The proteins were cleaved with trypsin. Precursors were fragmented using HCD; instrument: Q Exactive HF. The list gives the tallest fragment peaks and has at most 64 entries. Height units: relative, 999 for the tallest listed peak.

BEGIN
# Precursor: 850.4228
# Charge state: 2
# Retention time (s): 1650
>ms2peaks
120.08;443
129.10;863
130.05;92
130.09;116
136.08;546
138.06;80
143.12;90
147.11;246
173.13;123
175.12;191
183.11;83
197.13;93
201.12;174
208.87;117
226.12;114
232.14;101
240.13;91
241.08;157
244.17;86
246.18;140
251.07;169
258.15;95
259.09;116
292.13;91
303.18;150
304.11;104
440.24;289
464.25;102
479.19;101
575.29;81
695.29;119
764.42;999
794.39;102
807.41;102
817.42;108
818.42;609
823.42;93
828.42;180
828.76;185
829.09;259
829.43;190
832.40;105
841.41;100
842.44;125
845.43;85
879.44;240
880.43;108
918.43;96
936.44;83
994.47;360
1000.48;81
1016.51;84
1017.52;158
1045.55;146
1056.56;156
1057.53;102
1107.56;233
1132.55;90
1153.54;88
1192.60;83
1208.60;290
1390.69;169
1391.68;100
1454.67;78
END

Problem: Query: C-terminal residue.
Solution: Arginine, R.

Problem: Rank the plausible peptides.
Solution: LSSGFTLDDPQVHAGR
Estimated confidence: 0.98

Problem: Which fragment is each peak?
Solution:
ion	m/z
y1	175.12
y2	232.14
y3	303.18
y4	440.24
y7	764.42
y8	879.44
y9	994.47
y10	1107.56
y11	1208.60
b2	201.12
b9	936.44
b2-H2O	183.11
b6-H2O	575.29
b9-H2O	918.43
a2	173.13
p-H2O++	841.41
internal SGF	292.13
imm(F)	120.08